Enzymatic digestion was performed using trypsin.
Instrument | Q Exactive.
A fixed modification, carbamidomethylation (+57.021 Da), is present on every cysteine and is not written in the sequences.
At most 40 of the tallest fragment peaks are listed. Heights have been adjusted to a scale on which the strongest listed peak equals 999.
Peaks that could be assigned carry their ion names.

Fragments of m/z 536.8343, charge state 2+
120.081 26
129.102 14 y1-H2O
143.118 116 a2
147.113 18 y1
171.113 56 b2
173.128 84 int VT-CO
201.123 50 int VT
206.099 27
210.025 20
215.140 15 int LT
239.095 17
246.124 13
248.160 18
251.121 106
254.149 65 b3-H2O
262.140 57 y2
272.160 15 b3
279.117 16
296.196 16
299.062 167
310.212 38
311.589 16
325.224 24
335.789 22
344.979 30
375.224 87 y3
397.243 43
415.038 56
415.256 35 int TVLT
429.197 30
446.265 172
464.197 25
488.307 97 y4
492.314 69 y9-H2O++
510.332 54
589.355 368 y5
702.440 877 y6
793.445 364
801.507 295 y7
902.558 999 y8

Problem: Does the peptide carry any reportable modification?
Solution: No, nothing to report.

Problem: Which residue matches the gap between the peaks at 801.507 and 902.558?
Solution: The gap equals 101.051 and corresponds to threonine (T), which has a residue mass of 101.048.

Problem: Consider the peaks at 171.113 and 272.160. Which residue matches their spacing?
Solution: The difference is 101.047, which corresponds to threonine (T), residue mass 101.048.

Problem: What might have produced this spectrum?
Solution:
* AVTVLTLLDK, 99%

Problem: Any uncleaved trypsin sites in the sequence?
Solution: No site was missed.

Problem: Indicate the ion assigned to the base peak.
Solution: The peak at m/z 902.558 comes from y8, that is, the last 8 residues (TVLTLLDK), charge 1+.

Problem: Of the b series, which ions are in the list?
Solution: b2 and b3.